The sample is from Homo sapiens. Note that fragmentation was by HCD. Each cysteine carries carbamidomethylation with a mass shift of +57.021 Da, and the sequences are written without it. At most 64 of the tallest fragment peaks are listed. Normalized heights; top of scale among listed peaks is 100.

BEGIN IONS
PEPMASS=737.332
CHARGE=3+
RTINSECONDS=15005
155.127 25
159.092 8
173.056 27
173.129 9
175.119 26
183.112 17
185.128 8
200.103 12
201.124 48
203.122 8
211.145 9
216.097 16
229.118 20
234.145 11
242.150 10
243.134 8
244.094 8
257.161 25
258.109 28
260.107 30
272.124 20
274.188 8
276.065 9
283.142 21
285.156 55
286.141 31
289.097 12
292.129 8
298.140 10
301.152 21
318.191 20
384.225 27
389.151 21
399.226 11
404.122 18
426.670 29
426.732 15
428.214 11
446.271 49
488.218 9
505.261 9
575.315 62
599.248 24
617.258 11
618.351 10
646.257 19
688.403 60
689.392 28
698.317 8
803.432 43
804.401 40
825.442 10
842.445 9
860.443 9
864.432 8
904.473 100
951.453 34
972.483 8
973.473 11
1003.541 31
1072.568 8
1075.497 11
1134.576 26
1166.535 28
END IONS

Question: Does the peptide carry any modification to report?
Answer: Yes. To be listed: deamidation on Q15.

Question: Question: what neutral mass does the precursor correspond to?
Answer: Neutral mass = 3 × (m/z − 1.00728) = 2208.974 Da.

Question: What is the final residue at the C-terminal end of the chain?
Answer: R = arginine.

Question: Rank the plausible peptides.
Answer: GDVCQDCIQMVTDIQ(deam)TAVR - 0.99

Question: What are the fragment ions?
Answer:
y1: 175.119
y2: 274.188
y4: 446.271
y5: 575.315
y6: 688.403
y7: 803.432
y8: 904.473
y9: 1003.541
y10: 1134.576
b2: 173.056
b3: 272.124
y2-17: 257.161
internal DCI: 389.151
internal CQD: 404.122

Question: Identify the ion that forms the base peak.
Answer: The peak at m/z 904.473 is assigned to y8, which represents the last 8 residues (TDIQTAVR), charge 1+.

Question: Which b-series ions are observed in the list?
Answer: b2 and b3.